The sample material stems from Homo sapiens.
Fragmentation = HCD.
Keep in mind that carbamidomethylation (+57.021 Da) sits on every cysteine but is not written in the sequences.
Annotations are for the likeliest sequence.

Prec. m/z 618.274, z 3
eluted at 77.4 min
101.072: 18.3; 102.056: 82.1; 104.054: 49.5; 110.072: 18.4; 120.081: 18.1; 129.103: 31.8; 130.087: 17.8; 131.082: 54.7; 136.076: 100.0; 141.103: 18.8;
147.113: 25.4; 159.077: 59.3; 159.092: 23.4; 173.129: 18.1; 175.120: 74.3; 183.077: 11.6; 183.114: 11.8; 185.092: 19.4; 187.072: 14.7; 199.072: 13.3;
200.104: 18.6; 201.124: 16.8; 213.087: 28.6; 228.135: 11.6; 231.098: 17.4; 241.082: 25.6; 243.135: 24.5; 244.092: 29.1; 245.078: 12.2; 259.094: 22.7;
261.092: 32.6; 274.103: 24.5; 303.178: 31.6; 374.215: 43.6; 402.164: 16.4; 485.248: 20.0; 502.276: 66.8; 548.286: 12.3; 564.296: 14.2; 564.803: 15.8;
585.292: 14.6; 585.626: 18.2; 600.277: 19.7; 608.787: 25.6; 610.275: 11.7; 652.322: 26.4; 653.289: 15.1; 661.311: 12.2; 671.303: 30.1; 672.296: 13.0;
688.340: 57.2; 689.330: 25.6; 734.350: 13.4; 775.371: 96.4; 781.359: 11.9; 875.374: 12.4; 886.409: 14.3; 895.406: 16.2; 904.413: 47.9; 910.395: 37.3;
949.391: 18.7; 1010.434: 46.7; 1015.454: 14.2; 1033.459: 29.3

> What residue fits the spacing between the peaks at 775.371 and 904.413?
The gap amounts to 129.042; the matching residue is glutamate (E) at residue mass 129.043.

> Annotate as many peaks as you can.
175.120  y1
303.178  y2
374.215  y3
502.276  y4
688.340  y6
775.371  y7
904.413  y8
1033.459  y9
159.077  b2
274.103  b3
402.164  b4
949.391  b9
485.248  y4-17
600.277  y5-17
886.409  y8-18
1015.454  y9-18
781.359  y14-18^2
671.303  b7-18
131.082  a2
173.129  int. SL-28
183.114  int. SL-18
187.072  int. AD
200.104  int. QA
201.124  int. SL
231.098  int. EE-28
241.082  int. EE-18
244.092  int. DQ
259.094  int. EE
261.092  int. ME
101.072  immonium Q
102.056  immonium E
104.054  immonium M

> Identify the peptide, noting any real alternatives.
* SADQSSLMEESADQAQR, very high

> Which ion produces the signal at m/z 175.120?
The m/z 175.120 peak is y1, meaning the last residue (R), charge 1+.

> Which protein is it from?
Dynamin-2 (DNM2, P50570), residues 702 to 718.

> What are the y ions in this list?
y1, y2, y3, y4, y6, y7, y8 and y9.

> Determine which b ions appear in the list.
b2, b3, b4 and b9.